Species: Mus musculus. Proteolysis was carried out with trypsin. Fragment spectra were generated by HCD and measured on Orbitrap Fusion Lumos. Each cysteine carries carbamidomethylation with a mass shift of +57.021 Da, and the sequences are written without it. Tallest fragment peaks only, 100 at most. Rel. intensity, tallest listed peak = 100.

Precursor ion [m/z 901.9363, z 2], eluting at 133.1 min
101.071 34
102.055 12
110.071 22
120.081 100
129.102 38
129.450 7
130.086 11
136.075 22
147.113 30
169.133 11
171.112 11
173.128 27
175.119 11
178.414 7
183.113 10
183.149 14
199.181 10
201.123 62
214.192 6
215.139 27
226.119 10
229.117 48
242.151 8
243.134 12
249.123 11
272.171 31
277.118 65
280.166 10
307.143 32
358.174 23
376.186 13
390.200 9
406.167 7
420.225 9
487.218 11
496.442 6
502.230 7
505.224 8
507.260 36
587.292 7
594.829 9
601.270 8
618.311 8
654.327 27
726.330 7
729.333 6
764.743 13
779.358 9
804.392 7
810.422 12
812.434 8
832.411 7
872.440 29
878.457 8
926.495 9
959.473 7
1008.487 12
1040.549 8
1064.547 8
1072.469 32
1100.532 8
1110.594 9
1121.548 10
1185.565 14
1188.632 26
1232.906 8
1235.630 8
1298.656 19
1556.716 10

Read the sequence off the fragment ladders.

Taking the precursor at m/z 901.9363 with its charge of 2+, we get a neutral mass of 1801.858 Da.

Here is the y series, read from the C-terminus and starting from water plus a proton (19.018):
y1 147.113: +128.095 = K
y2 307.143: +160.030 = C(+57.02)
y3 420.225: +113.082 = L/I
y4 507.260: +87.035 = S
y5 654.327: +147.067 = F
y ion 810.422: +156.095 = a gap that fits R, or G + V (order open)
y ion 1072.469: +262.047 = a gap that fits D + M(+15.99) (order open)
y ion 1185.565: +113.096 = L/I
y ion 1298.656: +113.091 = L/I
Step from the final y ion to the whole peptide (MH+): 504.21 = an open gap

b ladder, read from the N-terminal end, beginning with a proton (1.007):
b2 229.117: +228.110 = a gap that fits D + L/I, or E + V, or M + P (order open)
b3 376.186: +147.069 = F
b4 505.224: +129.038 = E
b5 618.311: +113.087 = L/I

Combined: [228.110]FELL[262.047][156.095]FSLCK. These steps give only the mass of each gap. L is written for L/I.

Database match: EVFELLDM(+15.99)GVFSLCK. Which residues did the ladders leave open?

228.110 = EV (calculated 228.111)
262.047 = DM(+15.99) (calculated 262.062)
156.095 = GV (calculated 156.090)
Its calculated mass is 1801.863 Da, and the precursor gives 1801.858.

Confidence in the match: 0.99
Peaks accounted for: 102.055 a1, 120.081 imm F, 129.102 y1-18, 130.086 y1-17, 147.113 y1, 201.123 a2, 215.139 internal EL-28, 229.117 b2, 243.134 internal EL, 249.123 internal FE-28, 277.118 internal FE, 307.143 y2, 358.174 b3-18, 376.186 b3, 390.200 internal FEL, 420.225 y3, 487.218 b4-18, 505.224 b4, 507.260 y4, 618.311 b5, 654.327 y5, 779.358 y13-17^2, 810.422 y7, 1072.469 y9, 1185.565 y10, 1298.656 y11